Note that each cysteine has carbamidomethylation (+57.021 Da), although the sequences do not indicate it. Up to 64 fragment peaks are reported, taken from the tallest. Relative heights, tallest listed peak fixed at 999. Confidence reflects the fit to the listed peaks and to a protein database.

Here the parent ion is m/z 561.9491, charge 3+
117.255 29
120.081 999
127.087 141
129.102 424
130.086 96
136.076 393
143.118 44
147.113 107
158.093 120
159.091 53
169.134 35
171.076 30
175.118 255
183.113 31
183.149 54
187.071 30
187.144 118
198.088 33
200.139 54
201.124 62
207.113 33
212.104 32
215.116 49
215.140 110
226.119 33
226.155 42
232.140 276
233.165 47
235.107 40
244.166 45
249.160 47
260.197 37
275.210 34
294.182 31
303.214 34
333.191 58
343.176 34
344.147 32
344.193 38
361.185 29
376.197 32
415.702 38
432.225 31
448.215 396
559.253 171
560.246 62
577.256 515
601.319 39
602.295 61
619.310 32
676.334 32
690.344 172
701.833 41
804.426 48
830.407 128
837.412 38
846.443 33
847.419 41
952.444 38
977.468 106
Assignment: KGFK(carb)DIDFLESEGR (prob. 0.70); else (carb)-KGFKDIDFLESEGR (prob. 0.10); else K(carb)GFKDIDFLESEGR (prob. 0.05)
Localization is not certain.
Species: Dreissena polymorpha | Measured neutral mass: 1682.825 Da
Identified fragments under the best match:
immonium F: 120.08
y5: 577.26
y4: 448.22
y2: 232.14
y1: 175.12
y6: 690.34
y5-H2O: 559.25
b7-NH3: 830.41
y1-NH3: 158.09
b8-NH3: 977.47
b5-NH3: 602.30
b3: 333.19
y2-NH3: 215.12
b7: 847.42
b5-H2O: 601.32
b7-NH3++: 415.70
y7: 837.41
y8: 952.44
y3-H2O: 343.18
y11++: 676.33
internal-GFK(carb): 376.20
internal-DID: 344.15
b5: 619.31
internal-EG: 187.07
y3: 361.19

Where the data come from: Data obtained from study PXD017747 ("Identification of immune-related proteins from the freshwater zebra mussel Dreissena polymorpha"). Taxon: Dreissena polymorpha. Enzyme: trypsin. For these measurements the instrument was Q Exactive HF.